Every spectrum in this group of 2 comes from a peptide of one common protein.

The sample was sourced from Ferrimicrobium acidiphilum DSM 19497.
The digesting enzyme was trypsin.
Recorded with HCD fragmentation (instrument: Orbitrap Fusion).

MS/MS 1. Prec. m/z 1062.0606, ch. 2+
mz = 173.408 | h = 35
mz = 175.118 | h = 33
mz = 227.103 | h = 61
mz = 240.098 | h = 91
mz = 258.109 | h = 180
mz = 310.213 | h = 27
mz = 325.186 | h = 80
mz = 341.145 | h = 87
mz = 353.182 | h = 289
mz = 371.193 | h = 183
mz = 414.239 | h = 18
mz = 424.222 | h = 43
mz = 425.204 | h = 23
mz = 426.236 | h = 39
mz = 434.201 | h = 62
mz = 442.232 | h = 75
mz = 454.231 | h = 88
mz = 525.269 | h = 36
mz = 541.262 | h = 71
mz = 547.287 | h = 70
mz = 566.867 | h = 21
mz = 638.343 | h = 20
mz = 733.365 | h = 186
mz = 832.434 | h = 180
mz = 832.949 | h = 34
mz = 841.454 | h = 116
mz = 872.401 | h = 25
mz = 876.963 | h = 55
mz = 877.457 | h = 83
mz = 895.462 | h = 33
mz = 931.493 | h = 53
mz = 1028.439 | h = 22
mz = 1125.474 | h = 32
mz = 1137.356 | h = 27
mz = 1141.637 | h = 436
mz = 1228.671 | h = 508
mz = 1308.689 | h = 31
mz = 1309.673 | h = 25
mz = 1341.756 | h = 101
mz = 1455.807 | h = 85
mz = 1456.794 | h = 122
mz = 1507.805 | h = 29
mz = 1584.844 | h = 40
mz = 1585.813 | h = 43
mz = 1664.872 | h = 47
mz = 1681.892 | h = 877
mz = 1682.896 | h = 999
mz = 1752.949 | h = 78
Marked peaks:
1682.90	y15 13C
1681.89	y15
1228.67	y11
1141.64	y10
353.18	b3-H2O
733.37	y6
371.19	b3
832.43	y7
258.11	b2
841.45	y15++
1341.76	y12
240.10	b2-H2O
454.23	internal PENI
341.15	internal PEN
1455.81	y13
877.46	y16++ 13C
1752.95	y16
442.23	b4
541.26	internal PENIS
547.29	y5
434.20	y4
227.10	internal PE
876.96	y16++
931.49	y8
1664.87	y15-NH3
424.22	b4-H2O
1584.84	y14
832.95	y15-NH3++
895.46	b8
175.12	y1
310.21	internal PLV
425.20	b4-NH3
414.24	a4
Match: EQLAPENISPLVVWLGSDR
Posterior probability: 0.99
Not ruled out: none in contention

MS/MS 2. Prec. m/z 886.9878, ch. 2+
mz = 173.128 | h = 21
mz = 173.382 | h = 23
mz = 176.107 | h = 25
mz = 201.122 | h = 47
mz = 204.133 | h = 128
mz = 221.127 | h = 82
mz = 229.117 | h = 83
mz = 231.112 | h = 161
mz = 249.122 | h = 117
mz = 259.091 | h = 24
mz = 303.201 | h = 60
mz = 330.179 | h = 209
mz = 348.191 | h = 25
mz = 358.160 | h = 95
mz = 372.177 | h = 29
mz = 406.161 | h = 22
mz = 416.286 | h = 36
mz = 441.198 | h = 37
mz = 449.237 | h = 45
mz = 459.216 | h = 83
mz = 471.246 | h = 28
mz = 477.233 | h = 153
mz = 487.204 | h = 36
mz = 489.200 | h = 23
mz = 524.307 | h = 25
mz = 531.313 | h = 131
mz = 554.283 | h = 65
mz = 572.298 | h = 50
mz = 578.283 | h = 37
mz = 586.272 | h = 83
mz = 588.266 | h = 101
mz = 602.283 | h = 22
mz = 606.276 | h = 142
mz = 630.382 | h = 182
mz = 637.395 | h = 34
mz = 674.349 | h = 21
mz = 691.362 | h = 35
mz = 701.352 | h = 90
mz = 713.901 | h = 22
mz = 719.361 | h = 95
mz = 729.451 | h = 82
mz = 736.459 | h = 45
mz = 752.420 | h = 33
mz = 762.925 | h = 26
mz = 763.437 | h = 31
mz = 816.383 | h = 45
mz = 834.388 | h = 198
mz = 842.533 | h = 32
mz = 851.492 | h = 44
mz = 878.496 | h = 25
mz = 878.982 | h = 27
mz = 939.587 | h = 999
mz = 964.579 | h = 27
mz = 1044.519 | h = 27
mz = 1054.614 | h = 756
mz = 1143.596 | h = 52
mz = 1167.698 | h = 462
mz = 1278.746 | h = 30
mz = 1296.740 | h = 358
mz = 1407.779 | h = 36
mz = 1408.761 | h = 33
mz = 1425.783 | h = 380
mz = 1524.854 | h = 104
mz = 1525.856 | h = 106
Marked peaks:
939.59	y9
1054.61	y10
1167.70	y11
1425.78	y13
1296.74	y12
330.18	b3-H2O
834.39	b7
630.38	y6
231.11	b2-H2O
477.23	b4
606.28	b5
531.31	y5
204.13	y2
249.12	b2
1525.86	y14 13C
1524.85	y14
588.27	b5-H2O
358.16	internal VEE
719.36	b6
701.35	b6-H2O
229.12	internal VE
729.45	y7
221.13	a2
303.20	y3
1143.60	b10
201.12	internal TV
816.38	b7-H2O
449.24	a4
578.28	a5
416.29	y4
487.20	internal EELD
1407.78	y13-H2O
691.36	a6
637.40	internal PLVVDL
1408.76	y13-NH3
842.53	y8
372.18	internal EEL
471.25	internal VEEL
1044.52	b9
762.93	y14++
524.31	internal PLVVD
348.19	b3
259.09	internal EE
173.13	internal TV-CO
Match: FTVEELDPLVVDLVGK
Posterior probability: 0.99
Not ruled out: none in contention

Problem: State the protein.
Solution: Putative short-chain type dehydrogenase/reductase (FEAC_14920, A0A0D8FTW6).

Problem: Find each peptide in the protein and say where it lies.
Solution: EQLAPENISPLVVWLGSDR (223-241), FTVEELDPLVVDLVGK (276-291).

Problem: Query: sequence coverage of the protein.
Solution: 12% of the sequence (35 out of 304 residues).